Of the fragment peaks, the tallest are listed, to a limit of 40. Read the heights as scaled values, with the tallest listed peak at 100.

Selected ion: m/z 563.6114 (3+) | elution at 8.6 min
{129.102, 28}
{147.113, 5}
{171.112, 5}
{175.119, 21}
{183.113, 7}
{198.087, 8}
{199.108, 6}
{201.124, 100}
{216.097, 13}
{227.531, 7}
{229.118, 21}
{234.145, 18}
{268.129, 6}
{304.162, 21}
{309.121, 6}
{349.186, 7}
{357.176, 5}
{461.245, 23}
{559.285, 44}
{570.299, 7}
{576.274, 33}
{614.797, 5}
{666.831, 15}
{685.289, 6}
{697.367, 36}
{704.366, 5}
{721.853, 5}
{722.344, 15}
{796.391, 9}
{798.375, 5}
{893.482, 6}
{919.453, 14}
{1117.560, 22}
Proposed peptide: DLQSQPTSQKDAQSR
Conf.: almost certain, 99%
PTMs: none
Calculated monoisotopic mass: 1687.8125 Da
Precursor error: -0.1 ppm
Share of listed intensity explained: 68%
Backbone bonds with an ion: 8 of 14
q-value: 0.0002
Protein: TPR domain protein (MXAN_3736, Q1D602)
Organism: Myxococcus xanthus
Residues the ladder does not order: D1-L2, S4-Q5, P6-T7, S8-Q9, A12-S14
Fragment assignments:
175.12  y1
461.25  y4
576.27  y5
704.37  y6
919.45  y8
1117.56  y10
559.29  y10 2+
666.83  y12 2+
229.12  b2
357.18  b3
614.80  b11 2+
721.85  y13-H2O 2+
722.34  y13-NH3 2+
201.12  a2
171.11  int(PT-CO)
198.09  int(QS-H2O)
199.11  int(PT)
216.10  int(QS)

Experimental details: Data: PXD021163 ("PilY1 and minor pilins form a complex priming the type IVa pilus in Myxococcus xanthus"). Species: Myxococcus xanthus DK 1622. Experimental condition: strain: DK1622 derivative. Protease used: trypsin. Analysis was carried out on Q Exactive.